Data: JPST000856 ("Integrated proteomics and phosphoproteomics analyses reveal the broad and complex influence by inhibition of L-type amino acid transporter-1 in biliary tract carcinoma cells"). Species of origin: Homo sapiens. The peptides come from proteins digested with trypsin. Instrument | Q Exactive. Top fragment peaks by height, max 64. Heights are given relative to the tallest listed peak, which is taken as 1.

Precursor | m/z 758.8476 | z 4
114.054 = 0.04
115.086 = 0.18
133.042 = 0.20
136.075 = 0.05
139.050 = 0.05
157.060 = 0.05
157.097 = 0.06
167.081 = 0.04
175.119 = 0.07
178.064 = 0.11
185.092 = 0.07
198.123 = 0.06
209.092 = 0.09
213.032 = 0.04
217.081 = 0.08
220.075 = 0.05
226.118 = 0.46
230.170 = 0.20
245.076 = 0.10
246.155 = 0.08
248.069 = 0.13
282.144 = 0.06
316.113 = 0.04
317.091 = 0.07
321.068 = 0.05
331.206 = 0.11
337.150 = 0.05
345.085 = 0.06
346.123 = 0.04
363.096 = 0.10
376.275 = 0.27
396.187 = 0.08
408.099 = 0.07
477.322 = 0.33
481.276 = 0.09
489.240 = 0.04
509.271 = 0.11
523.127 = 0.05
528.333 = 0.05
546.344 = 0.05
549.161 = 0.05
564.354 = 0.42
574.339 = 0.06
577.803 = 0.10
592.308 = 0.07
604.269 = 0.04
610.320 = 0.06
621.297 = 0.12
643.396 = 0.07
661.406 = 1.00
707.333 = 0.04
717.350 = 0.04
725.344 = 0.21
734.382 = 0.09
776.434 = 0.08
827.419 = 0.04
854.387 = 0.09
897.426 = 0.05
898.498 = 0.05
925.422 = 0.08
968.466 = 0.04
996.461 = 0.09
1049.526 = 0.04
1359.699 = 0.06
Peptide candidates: {"[Acetyl]-AEPQPPSGGLTDEAALSC[Carbamidomethyl]C[Carbamidomethyl]SDADPSTK[TMT6plex]": "very likely, 90%"}
Molecular formula: C121[13C]4H199N32[15N]O50S2
Theoretical neutral mass: 3031.3590 Da
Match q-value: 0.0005
Protein match: Lactoylglutathione lyase (GLO1, Q04760)
Organism: Homo sapiens
Precursor neutral mass: 3031.361 Da
Annotation: 114.054 b1+; 133.042 imm. C(cam); 230.170 cleaved tag; 282.144 internal PPS; 316.113 internal DEA; 331.206 y4++; 345.085 internal C[Carbamidomethyl]SD-H2O; 346.123 internal TDE; 363.096 internal C[Carbamidomethyl]SD; 376.275 y1+; 396.187 internal PPSGG; 408.099 internal SC[Carbamidomethyl]C[Carbamidomethyl]; 477.322 y2+; 509.271 internal PPSGGL; 523.127 internal C[Carbamidomethyl]C[Carbamidomethyl]SD; 546.344 y3-H2O+; 564.354 y3+; 643.396 y4-H2O+; 661.406 y4+; 776.434 y5+; 1049.526 y8+